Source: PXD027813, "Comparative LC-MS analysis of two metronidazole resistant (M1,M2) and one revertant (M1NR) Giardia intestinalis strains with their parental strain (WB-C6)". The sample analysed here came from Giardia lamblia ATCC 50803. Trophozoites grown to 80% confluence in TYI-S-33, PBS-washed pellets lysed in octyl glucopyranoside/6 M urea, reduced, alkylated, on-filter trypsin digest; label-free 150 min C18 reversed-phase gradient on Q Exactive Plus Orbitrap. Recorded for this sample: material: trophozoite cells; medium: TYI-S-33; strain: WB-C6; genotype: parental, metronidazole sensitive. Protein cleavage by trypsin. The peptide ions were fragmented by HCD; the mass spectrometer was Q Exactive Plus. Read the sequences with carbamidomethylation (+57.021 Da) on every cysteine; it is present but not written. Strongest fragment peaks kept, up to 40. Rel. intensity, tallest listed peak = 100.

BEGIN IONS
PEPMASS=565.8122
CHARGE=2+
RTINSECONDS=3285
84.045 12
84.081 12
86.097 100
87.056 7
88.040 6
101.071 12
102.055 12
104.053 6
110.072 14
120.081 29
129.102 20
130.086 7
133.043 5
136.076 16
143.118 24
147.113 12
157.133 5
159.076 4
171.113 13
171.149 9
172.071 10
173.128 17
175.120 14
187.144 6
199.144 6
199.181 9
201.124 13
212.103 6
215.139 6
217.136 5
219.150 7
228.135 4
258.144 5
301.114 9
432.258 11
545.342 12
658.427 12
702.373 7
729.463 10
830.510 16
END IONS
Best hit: NGETALISAVR, 0.99
Formula: C47H83N15O17 | Theoretical neutral mass: 1129.6091 Da | Mass error: +0.6 ppm | Explained intensity: 45% | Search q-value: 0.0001 | Source protein: Ankyrin repeat protein 1 (GL50803_007268, A8B3N5) | Location: 945-955 | Observed mass: 1129.610 Da | Order not shown by the fragments: N1-G2, S8-V10
Interpreted peaks: 175.12 [y1]; 432.26 [y4]; 545.34 [y5]; 658.43 [y6]; 729.46 [y7]; 830.51 [y8]; 172.07 [b2]; 301.11 [b3]; 87.06 [a1]; 258.14 [internal SAV]; 84.05 [imm(E-H2O)]; 86.10 [imm(L/I)]; 102.06 [imm(E)]